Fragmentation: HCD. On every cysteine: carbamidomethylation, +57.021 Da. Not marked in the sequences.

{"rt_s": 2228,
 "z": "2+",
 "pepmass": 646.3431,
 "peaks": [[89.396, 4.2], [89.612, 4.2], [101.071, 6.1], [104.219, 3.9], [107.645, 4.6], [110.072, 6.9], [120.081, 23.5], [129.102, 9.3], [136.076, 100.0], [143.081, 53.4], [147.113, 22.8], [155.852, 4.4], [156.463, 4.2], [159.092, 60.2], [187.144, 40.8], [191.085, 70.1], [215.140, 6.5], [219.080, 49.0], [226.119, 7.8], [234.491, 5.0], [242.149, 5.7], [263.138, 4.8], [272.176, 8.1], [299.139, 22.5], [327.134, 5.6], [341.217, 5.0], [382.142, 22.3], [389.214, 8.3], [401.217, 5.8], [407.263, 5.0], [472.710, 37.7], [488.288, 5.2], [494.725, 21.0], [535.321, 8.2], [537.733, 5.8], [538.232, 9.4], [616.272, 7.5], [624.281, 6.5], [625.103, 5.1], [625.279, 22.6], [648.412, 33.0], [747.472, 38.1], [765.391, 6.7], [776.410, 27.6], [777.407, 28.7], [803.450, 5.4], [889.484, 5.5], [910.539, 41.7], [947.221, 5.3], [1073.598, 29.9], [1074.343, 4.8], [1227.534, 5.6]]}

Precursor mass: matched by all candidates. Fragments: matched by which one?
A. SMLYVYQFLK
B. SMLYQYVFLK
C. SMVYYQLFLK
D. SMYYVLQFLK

D fits best. Matched b and y ion counts: 5 for A, 4 for B, 5 for C and 9 for D.

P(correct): 99%
Assigned peaks:
147.113,y1
407.263,y3
535.321,y4
648.412,y5
747.472,y6
910.539,y7
1073.598,y8
219.080,b2
382.142,b3
129.102,y1-H2O
191.085,a2
242.149,LQ internal
263.138,YV internal
299.139,YY-CO internal
327.134,YY internal
341.217,VLQ internal
389.214,LQF internal
488.288,VLQF internal
101.071,Imm-Q
120.081,Imm-F
136.076,Imm-Y